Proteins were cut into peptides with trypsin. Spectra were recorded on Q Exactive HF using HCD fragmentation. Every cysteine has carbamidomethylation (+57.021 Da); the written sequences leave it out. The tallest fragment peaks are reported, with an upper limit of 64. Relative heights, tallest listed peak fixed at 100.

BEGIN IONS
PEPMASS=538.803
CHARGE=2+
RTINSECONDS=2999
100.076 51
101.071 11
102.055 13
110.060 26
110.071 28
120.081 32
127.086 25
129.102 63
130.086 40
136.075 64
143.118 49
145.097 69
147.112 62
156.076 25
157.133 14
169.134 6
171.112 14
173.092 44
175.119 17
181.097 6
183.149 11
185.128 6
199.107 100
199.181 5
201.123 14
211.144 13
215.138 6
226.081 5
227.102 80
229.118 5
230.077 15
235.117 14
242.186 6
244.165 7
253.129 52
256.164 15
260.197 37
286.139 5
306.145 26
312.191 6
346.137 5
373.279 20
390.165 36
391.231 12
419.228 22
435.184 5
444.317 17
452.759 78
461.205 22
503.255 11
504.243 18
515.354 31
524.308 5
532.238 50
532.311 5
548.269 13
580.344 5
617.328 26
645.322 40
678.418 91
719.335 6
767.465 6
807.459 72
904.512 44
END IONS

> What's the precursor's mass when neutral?
First m/z − 1.00728, then × 2: 1075.591 Da.

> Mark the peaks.
immonium E = 102.06 | y1-H2O = 129.10 | y1-NH3 = 130.09 | immonium Y = 136.08 | a2 = 145.10 | y1 = 147.11 | b2 = 173.09 | y2-H2O = 242.19 | int. AAL = 256.16 | y2 = 260.20 | int. YAA = 306.15 | y3 = 373.28 | int. PEY = 390.17 | int. YAAL = 419.23 | int. EYAA = 435.18 | y4 = 444.32 | y8++ = 452.76 | int. PEYA = 461.21 | y5 = 515.35 | int. PEYAA = 532.24 | int. PEYAAL = 645.32 | y6 = 678.42 | y7 = 807.46 | y8 = 904.51

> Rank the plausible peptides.
ATPEYAALLK
Probability: 0.99

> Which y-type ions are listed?
y1, y2, y3, y4, y5, y6, y7 and y8.

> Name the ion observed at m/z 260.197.
The peak at m/z 260.197 is the ion y2, which here means the last 2 residues (LK), charge 1+.

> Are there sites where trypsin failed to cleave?
Zero.